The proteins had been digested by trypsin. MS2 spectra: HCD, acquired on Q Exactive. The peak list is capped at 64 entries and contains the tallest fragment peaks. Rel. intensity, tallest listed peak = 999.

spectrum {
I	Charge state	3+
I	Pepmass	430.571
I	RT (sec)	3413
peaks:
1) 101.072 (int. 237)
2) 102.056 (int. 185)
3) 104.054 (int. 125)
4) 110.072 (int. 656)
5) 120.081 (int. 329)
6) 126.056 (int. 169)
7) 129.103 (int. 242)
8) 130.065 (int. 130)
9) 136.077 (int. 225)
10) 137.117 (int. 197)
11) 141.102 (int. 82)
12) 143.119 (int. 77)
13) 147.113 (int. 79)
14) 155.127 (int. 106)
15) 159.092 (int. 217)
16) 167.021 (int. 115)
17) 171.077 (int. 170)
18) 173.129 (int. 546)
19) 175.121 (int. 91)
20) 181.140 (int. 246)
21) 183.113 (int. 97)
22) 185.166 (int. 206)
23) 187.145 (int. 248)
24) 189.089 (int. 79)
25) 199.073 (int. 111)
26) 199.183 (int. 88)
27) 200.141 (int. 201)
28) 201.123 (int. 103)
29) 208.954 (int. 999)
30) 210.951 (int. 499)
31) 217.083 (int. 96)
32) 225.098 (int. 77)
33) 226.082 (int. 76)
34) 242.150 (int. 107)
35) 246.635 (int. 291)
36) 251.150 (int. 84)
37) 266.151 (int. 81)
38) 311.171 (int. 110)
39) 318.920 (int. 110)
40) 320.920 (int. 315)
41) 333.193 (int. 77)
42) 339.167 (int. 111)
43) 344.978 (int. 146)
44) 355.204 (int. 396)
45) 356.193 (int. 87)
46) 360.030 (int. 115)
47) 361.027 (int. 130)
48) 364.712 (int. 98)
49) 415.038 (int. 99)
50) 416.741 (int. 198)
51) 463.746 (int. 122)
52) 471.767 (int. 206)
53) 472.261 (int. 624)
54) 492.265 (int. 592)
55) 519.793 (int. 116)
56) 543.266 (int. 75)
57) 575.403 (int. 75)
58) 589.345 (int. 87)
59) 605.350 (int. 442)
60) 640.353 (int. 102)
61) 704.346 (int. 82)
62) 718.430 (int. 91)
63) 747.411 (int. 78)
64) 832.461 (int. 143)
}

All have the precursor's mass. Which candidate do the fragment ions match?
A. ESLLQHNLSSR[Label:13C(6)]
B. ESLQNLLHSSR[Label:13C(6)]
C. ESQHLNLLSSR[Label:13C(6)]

Select B (ESLQNLLHSSR[Label:13C(6)]).

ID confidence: 99%
Fragment assignments: 181.140 y1, 355.204 y3, 492.265 y4, 246.635 y4 2+, 605.350 y5, 718.430 y6, 832.461 y7, 416.741 y7 2+, 217.083 b2, 471.767 y8-H2O 2+, 472.261 y8-NH3 2+, 199.073 b2-H2O, 102.056 a1, 189.089 a2, 356.193 int(LQN), 101.072 Q immonium, 110.072 H immonium